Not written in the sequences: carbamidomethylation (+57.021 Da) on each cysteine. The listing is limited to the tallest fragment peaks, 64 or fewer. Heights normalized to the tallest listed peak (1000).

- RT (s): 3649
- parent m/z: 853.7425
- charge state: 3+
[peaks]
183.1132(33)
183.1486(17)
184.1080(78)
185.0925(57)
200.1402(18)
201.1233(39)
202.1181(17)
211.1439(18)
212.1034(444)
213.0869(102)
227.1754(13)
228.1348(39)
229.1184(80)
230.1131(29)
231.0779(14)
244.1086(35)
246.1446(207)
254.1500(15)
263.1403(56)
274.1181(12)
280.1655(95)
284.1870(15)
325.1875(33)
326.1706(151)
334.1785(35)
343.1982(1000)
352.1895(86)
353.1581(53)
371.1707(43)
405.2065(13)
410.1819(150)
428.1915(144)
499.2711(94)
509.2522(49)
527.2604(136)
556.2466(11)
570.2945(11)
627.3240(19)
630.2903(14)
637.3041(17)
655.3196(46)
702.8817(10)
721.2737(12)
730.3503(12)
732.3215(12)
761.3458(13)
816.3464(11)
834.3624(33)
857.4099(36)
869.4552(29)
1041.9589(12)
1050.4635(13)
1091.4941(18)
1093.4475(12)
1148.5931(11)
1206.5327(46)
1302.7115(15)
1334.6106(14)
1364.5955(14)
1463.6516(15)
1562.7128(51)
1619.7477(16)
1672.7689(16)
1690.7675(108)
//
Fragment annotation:
  246.1446 y2 +NL
  343.1982 y3 +P
  869.4552 y8
  201.1233 b2 +IS
  834.3624 b8
  1091.4941 b10 +KE
  1206.5327 b11 +D
  1463.6516 b13 +WA
  732.3215 b13²⁺
  1562.7128 b14 +V
  1619.7477 b15 +G
  1690.7675 b16 +A
  228.1348 y2-H2O
  229.1184 y2-NH3
  325.1875 y3-H2O
  326.1706 y3-NH3
  183.1132 b2-H2O
  254.1500 b3-H2O
  816.3464 b8-H2O
  1672.7689 b16-H2O
  1050.4635 b20-H2O²⁺
  184.1080 int PN-CO
  185.0925 int PS
  212.1034 int PN
  244.1086 int WG
  274.1181 int SW
  353.1581 int PSW-H2O
  371.1707 int PSW
  428.1915 int PSWG
  527.2604 int PSWGV
Candidate: ISATDTNMKEDWAVGAPSWGVPNL
Reliability: 0.90
Modified residues: none
Calculated mass: 2558.2111 Da
Precursor error: -2.1 ppm
Backbone bonds with an ion: 10 of 23
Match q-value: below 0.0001
From protein: Lipoprotein (MXAN_7199, Q1CWB1)
Precursor neutral mass: 2558.206 Da
Stretches of unproven order: I1-S2, A3-M8, K9-E10, W12-A13, P17-V21, N23-L24

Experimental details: Organism(s): Myxococcus xanthus DK 1622. The proteins had been digested by trypsin. Data were collected on Q Exactive.